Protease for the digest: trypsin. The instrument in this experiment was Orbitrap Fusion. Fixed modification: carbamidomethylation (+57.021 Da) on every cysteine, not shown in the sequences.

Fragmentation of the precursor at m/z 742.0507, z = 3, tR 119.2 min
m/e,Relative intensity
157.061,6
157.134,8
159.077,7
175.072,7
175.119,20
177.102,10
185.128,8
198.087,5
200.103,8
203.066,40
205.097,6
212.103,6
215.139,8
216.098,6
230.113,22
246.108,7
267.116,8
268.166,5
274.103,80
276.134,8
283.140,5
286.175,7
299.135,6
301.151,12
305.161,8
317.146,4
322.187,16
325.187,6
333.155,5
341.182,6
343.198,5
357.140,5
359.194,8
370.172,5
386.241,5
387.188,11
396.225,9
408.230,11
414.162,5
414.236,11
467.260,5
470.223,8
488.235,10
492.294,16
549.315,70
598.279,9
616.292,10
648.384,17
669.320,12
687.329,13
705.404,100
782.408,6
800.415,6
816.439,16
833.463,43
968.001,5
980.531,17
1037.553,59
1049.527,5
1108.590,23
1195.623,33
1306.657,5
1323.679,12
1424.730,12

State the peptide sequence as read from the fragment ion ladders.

Neutral precursor mass: 2223.130 Da, from m/z 742.0507 at charge 3+.

y ladder (C-terminus first), start = water + proton (19.018):
y1 175.119: +156.101 = R
y2 322.187: +147.068 = F
y4 492.294: +170.107 = perhaps A + V, or G + L/I (order unknown)
y5 549.315: +57.021 = G
y6 648.384: +99.069 = V
y7 705.404: +57.020 = G
y8 833.463: +128.059 = Q
y9 980.531: +147.068 = F
y10 1037.553: +57.022 = G
y11 1108.590: +71.037 = A
y12 1195.623: +87.033 = S
y13 1323.679: +128.056 = Q
y14 1424.730: +101.051 = T
From: last y ion; to: whole peptide (MH+); difference: 799.41 = a gap, not read here

From the N-terminus, the b series, with one proton (1.007) as its origin:
b2 203.066: +202.059 = perhaps A + M, or D + S (order unknown)
b3 274.103: +71.037 = A
b4 387.188: +113.085 = L/I
b5 488.235: +101.047 = T
b(n) 616.292: +128.057 = perhaps Q, or A + G (order unknown)
b(n) 687.329: +71.037 = A
b(n) 800.415: +113.086 = L/I

Combined: <202.059>ALT<128.057>ALTQSAGFQGVG<170.107>FR. These steps give only the mass of each gap. L = Leu or Ile.

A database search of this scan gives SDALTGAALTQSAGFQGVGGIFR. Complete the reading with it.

202.059 Da is SD, whose residues add up to 202.059.
128.057 Da is GA, whose residues add up to 128.059.
170.107 Da is GI, whose residues add up to 170.106.
Calculated mass 2223.128 Da; observed 2223.130 Da.

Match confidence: 99%
Peak labels:
- 157.134: AL-CO internal
- 159.077: TG internal
- 175.072: a_2
- 175.119: y_1
- 177.102: GF-CO internal
- 185.128: AL internal
- 198.087: QS-H2O internal
- 200.103: GAA internal
- 203.066: b_2
- 205.097: GF internal
- 212.103: TQ-H2O internal
- 215.139: LT internal
- 216.098: QS internal
- 230.113: TQ internal
- 246.108: a_3
- 268.166: ALT-H2O internal
- 274.103: b_3
- 276.134: FQ internal
- 286.175: ALT internal
- 299.135: TQS-H2O internal
- 301.151: TGAA internal
- 305.161: y_2-NH3
- 317.146: TQS internal
- 322.187: y_2
- 325.187: LTQ-H2O internal
- 333.155: GFQ internal
- 343.198: LTQ internal
- 359.194: a_4
- 387.188: b_4
- 414.236: ALTQ internal
- 470.223: b_5-H2O
- 488.235: b_5
- 492.294: y_4
- 549.315: y_5
- 598.279: b_7-H2O
- 616.292: b_7
- 648.384: y_6
- 669.320: b_8-H2O
- 687.329: b_8
- 705.404: y_7
- 782.408: b_9-H2O
- 800.415: b_9
- 816.439: y_8-NH3
- 833.463: y_8
- 980.531: y_9
- 1037.553: y_10
- 1108.590: y_11
- 1195.623: y_12
- 1306.657: y_13-NH3
- 1323.679: y_13
- 1424.730: y_14